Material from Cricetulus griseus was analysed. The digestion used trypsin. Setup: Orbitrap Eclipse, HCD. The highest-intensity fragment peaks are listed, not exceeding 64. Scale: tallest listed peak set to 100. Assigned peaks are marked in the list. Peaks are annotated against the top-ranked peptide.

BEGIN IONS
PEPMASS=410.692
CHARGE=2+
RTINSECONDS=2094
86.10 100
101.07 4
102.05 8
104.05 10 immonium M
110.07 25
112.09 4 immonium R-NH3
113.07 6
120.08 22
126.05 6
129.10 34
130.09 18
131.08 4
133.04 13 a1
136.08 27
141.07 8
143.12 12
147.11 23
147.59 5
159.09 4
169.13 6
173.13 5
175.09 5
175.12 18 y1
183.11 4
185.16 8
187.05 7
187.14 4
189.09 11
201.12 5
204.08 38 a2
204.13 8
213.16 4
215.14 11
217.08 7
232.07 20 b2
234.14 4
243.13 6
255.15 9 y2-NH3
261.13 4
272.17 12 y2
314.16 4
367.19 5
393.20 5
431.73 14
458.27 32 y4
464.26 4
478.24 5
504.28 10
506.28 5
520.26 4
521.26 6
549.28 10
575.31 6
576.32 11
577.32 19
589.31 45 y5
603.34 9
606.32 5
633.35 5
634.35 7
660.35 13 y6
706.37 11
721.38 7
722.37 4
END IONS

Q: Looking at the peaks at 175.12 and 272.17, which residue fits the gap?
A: The gap amounts to 97.05; the matching residue is proline (P) at residue mass 97.05.

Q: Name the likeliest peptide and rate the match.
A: {"C[+57.0215]AMSVPR": "99%"}

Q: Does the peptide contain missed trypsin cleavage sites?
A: No.

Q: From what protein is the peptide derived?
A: Serpin B6 (LOC100760352, A0A8C2M7B0), residues 365 to 371.